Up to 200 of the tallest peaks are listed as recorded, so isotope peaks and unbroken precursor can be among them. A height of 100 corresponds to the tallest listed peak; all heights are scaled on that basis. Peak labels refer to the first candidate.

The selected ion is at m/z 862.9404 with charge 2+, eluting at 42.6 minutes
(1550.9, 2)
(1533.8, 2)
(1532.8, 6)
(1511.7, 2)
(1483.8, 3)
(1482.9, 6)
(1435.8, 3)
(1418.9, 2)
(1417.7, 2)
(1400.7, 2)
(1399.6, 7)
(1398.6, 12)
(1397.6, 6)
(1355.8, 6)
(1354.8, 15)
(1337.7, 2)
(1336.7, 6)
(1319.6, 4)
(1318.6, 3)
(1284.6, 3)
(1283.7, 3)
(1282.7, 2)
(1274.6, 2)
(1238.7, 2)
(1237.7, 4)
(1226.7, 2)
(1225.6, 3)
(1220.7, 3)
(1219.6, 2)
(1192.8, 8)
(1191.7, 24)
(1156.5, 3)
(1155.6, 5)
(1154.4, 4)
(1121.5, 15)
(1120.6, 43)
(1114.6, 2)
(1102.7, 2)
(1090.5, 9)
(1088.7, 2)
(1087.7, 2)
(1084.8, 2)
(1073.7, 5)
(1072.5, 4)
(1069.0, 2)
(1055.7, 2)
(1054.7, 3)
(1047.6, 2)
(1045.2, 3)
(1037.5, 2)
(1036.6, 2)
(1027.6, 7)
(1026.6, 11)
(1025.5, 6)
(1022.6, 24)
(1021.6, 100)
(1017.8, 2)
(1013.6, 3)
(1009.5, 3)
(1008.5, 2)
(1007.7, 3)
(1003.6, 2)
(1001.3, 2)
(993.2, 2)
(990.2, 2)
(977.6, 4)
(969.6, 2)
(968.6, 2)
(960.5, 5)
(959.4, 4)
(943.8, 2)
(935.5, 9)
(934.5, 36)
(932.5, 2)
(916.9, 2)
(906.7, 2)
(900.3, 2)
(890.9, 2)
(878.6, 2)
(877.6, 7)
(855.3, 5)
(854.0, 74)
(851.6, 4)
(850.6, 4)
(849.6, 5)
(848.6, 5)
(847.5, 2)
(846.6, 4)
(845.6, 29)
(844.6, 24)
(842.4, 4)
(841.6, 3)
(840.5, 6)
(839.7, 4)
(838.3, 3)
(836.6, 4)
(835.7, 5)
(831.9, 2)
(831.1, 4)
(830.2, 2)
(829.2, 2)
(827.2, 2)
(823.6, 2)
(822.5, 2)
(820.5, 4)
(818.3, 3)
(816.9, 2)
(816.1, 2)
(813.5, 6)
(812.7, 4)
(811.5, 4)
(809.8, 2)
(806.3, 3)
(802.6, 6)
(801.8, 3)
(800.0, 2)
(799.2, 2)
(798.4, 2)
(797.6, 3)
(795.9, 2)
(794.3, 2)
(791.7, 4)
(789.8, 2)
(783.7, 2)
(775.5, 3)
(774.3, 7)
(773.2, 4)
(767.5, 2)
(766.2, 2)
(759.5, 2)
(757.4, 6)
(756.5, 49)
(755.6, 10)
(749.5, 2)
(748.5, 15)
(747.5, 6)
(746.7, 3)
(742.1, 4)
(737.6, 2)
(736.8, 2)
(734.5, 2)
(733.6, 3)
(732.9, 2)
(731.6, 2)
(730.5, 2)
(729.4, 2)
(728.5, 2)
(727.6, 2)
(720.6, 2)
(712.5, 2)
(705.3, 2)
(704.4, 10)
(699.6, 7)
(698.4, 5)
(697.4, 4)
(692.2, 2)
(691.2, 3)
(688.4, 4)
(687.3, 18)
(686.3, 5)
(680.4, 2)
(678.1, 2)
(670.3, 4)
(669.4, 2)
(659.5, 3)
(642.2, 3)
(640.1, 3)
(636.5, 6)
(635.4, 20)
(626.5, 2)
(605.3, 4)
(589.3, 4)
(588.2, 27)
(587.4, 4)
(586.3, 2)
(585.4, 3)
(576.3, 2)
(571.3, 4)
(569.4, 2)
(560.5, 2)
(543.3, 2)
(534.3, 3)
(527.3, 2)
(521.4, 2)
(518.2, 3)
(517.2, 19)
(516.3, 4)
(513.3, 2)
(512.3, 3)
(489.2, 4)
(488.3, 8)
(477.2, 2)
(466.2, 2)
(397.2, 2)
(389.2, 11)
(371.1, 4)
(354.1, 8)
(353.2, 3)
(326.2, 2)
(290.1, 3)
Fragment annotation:
389.2	y3
488.3	y4
635.4	y5
748.5	y6
877.6	y7
934.5	y8
1021.6	y9
1120.6	y10
1191.7	y11
1354.8	y12
534.3	b4
605.3	b5
704.4	b6
1090.5	b10
1237.7	b11
1435.8	b13
1550.9	b14
1003.6	y9-H2O
353.2	b3-H2O
354.1	b3-NH3
516.3	b4-H2O
517.2	b4-NH3
588.2	b5-NH3
686.3	b6-H2O
687.3	b6-NH3
774.3	b7-NH3
1072.5	b10-H2O
1318.6	b12-H2O
1319.6	b12-NH3
1532.8	b14-H2O
854.0	precursor-H2O 2+
518.2	b4-NH3 isotope
589.3	b5-NH3 isotope
636.5	y5 isotope
688.4	b6-NH3 isotope
705.3	b6 isotope
749.5	y6 isotope
775.5	b7-NH3 isotope
878.6	y7 isotope
935.5	y8 isotope
1022.6	y9 isotope
1121.5	y10 isotope
1192.8	y11 isotope
1238.7	b11 isotope
1355.8	y12 isotope
Top candidate: QNQYAVSGEIFVVDR
Match confidence: probable
Modifications: none | Monoisotopic mass: 1723.8529 Da | Precursor mass error: +7.7 ppm | Share of listed intensity explained: 51% | Species: Homo sapiens | Precursor neutral mass: 1723.866 Da | Residues the ladder does not order: Q1-Q3

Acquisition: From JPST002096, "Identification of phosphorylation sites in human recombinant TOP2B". Taxon: Homo sapiens. The sample: strain: HEK293 (protein source); material: recombinant deubiquitinated TOP2B protein, gel band; treatment: ERK2 kinase; method: nano C18 LC-MS/MS, LTQ-Orbitrap Velos Pro, CID top-10. Protein digestion was performed with trypsin. Precursor fragmentation: CID. Fragment m/z values are accurate only to about 0.5.